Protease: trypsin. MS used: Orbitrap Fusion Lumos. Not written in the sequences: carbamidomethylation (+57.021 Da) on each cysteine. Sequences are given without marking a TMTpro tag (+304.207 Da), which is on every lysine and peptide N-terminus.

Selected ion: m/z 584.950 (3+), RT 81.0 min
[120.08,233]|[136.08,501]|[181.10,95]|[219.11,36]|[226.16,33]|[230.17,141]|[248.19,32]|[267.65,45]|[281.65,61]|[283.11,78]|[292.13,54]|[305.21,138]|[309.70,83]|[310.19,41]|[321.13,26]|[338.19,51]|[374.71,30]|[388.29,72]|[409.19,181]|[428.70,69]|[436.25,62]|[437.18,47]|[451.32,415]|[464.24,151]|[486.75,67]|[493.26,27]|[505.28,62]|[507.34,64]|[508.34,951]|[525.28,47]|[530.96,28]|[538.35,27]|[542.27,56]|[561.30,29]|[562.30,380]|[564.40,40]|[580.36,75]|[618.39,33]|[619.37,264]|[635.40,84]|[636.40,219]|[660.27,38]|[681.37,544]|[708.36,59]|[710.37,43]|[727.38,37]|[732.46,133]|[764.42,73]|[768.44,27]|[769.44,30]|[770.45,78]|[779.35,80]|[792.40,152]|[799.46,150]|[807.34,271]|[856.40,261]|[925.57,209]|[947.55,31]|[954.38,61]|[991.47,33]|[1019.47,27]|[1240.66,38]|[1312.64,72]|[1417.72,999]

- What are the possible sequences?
  MS[Phospho]GFM[Oxidation]YQGK - near certain

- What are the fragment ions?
  508.34 y2 | 136.08 immonium Y | 451.32 y1 | 562.30 b3-H3PO4 | 807.34 b4 | 619.37 y3-NH3 | 856.40 b5-H3PO4 | 120.08 immonium F | 636.40 y3 | 799.46 y4 | 305.21 tag ion | 779.35 a4 | 436.25 b1 | 505.28 b2-H3PO4 | 954.38 b5 | 292.13 YQ internal | 310.19 y3-NH3^2 | 660.27 b3 | 618.39 y3-H2O | 226.16 y1^2 | 1019.47 b6-H3PO4

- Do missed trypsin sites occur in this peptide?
  None were missed.

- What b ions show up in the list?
  b1, b3, b4 and b5.